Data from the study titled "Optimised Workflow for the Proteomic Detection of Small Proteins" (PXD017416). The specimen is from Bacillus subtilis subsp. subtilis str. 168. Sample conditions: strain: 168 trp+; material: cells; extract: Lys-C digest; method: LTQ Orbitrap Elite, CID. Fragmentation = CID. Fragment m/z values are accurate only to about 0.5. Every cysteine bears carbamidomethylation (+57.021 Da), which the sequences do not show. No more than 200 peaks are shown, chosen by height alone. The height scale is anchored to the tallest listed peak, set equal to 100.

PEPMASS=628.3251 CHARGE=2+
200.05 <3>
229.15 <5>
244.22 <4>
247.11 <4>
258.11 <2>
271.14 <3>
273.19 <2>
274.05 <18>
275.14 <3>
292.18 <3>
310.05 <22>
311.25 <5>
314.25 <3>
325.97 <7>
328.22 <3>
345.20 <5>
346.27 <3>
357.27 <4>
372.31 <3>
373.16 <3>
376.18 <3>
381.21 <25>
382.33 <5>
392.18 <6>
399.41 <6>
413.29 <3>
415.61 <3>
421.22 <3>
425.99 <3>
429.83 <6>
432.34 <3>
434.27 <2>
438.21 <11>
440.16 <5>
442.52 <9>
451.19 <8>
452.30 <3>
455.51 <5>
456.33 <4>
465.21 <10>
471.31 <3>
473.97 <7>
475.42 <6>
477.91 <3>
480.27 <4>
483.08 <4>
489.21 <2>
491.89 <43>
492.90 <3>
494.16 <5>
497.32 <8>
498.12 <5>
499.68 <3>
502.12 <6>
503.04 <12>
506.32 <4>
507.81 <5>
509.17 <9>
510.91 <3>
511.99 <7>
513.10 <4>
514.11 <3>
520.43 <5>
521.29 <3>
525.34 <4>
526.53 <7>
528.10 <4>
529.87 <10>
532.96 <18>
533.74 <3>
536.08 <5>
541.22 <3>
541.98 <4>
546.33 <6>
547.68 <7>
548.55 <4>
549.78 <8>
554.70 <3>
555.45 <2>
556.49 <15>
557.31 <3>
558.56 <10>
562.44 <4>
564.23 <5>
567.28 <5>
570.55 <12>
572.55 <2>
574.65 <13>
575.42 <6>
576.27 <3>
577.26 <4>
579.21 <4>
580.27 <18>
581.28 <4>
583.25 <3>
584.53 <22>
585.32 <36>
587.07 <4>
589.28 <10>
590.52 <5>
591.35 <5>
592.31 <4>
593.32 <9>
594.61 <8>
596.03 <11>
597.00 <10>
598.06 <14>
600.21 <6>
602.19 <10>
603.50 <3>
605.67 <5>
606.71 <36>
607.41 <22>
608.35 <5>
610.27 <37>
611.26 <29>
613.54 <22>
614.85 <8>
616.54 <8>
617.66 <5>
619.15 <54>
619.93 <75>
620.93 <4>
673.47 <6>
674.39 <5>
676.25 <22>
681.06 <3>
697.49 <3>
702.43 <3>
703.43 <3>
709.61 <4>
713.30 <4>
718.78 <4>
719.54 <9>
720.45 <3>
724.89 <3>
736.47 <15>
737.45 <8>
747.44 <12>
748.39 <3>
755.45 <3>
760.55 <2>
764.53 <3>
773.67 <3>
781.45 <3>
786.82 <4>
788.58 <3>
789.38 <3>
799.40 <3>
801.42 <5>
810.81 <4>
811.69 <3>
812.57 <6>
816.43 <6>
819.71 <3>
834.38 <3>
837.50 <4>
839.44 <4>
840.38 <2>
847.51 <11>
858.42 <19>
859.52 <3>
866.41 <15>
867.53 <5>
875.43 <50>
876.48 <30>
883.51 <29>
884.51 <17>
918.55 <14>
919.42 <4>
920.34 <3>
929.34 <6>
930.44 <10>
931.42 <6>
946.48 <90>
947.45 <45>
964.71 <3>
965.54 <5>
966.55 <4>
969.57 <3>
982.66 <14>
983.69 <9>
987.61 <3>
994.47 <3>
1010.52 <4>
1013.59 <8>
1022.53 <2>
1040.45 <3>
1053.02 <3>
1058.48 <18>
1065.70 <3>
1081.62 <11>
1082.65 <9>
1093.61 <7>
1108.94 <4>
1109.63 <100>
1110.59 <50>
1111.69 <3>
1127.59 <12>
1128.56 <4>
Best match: SGEVFRAQAYK
How sure: secure
Theoretical neutral mass: 1254.6357 Da
Precursor error: -0.0 ppm
Matched intensity: 41%
Cleavages seen: 9 of 10
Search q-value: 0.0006
Observed mass: 1254.636 Da
Order not fixed by the main ion series: S1-G2
Peak annotations: 310.05 is y2, 381.21 is y3, 509.17 is y4, 580.27 is y5, 736.47 is y6, 883.51 is y7, 442.52 is y7(2+), 982.66 is y8, 491.89 is y8(2+), 556.49 is y9(2+), 274.05 is b3, 676.25 is b6, 747.44 is b7, 875.43 is b8, 946.48 is b9, 1109.63 is b10, 866.41 is y7-17, 1093.61 is y9-18, 858.42 is b8-17, 345.20 is a4, 619.15 is parent-18(2+), 382.33 is y3 isotope, 581.28 is y5 isotope, 737.45 is y6 isotope, 748.39 is b7 isotope, 859.52 is b8-17 isotope, 867.53 is y7-17 isotope, 876.48 is b8 isotope, 884.51 is y7 isotope, 947.45 is b9 isotope, 983.69 is y8 isotope, 1110.59 is b10 isotope